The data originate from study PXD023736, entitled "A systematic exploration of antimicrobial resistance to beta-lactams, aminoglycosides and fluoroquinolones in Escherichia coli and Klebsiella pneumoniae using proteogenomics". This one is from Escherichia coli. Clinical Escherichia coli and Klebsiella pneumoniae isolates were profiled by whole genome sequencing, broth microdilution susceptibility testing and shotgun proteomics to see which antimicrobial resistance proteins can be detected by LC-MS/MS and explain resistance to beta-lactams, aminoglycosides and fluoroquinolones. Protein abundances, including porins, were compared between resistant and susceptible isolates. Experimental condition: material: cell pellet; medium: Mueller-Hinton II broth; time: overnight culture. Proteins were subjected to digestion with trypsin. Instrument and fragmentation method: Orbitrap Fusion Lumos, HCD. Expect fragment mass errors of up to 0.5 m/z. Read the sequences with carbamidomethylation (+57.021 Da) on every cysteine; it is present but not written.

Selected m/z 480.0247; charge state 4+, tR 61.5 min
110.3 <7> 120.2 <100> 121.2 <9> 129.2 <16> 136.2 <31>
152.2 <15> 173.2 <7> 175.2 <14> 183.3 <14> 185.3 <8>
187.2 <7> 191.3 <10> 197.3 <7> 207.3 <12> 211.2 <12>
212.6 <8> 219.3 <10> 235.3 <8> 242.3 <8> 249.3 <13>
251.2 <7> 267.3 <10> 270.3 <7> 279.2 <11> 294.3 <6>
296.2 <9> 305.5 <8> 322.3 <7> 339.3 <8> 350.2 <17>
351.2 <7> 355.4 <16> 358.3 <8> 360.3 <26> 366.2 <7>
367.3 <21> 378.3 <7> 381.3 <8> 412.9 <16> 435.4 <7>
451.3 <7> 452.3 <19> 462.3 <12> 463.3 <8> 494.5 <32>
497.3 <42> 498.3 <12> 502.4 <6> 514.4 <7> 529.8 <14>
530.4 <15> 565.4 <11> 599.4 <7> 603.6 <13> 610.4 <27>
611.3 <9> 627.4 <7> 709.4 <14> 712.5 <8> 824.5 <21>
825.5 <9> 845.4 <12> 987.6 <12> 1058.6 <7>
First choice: LKIPLFFAYDVLHGQR 99%
Molecular formula: C93H141N23O21 | Explained intensity: 58% | Backbone bonds with an ion: 13 of 15 | Protein: Periplasmic beta-glucosidase (bglX, P33363) | Protein positions: 102-117 | Species: Escherichia coli | Neutral mass: 1916.070 Da
Peak annotations: 120.2 -> Imm-F; 136.2 -> Imm-Y; 152.2 -> y2²⁺; 175.2 -> y1; 242.3 -> b2; 249.3 -> y4²⁺; 355.4 -> b3 or y6²⁺; 360.3 -> y3; 412.9 -> y7²⁺; 435.4 -> b4-NH3; 452.3 -> b4; 494.5 -> y8²⁺; 497.3 -> y4; 498.3 -> y4 isotope; 529.8 -> y9²⁺; 565.4 -> b5; 603.6 -> y10²⁺; 610.4 -> y5; 611.3 -> y5 isotope; 709.4 -> y6; 712.5 -> b6; 824.5 -> y7; 825.5 -> y7 isotope; 987.6 -> y8; 1058.6 -> y9